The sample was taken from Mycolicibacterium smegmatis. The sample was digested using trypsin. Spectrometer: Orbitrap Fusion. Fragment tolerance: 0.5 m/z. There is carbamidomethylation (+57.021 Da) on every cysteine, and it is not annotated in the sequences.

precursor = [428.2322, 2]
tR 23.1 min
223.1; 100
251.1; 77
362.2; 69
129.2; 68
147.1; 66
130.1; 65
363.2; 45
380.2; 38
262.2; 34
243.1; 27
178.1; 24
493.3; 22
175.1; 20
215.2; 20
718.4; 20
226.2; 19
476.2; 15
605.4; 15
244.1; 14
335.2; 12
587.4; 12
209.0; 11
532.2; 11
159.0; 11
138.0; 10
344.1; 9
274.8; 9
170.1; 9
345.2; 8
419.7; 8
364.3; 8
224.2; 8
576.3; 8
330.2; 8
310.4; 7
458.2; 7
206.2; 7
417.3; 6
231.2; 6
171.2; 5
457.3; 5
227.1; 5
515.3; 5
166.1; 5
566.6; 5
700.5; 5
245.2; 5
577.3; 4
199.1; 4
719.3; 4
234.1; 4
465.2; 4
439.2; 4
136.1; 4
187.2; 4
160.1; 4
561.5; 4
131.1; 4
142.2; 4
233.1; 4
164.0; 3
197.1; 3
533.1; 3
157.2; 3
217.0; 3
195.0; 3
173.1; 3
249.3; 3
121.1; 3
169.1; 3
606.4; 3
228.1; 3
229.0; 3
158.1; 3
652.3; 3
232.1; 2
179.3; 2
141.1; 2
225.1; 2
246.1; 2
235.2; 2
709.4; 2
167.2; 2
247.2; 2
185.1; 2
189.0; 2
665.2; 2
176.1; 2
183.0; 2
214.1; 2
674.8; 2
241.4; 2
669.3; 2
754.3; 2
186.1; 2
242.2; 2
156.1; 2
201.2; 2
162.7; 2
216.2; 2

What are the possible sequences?
HLELTDK
ID confidence: confident

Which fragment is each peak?
223.1	a2
251.1	b2
362.2	b3-H2O
129.2	y1-H2O
147.1	y1
380.2	b3
262.2	y2
493.3	b4
718.4	y6
476.2	y4
605.4	y5
587.4	y5-H2O
700.5	y6-H2O
719.3	y6 13C
233.1	b2-H2O
606.4	y5 13C
709.4	b6

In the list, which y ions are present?
y1, y2, y4, y5 and y6.

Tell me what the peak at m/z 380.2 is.
m/z 380.2, ion b3, the first 3 residues (HLE), charge 1+.

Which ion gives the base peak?
The identity of the m/z 223.1 peak is a2: the first 2 residues (HL), charge 1+, minus CO.

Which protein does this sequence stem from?
Iron-dependent repressor IdeR (ideR, I7G7B5), residues 61 to 67.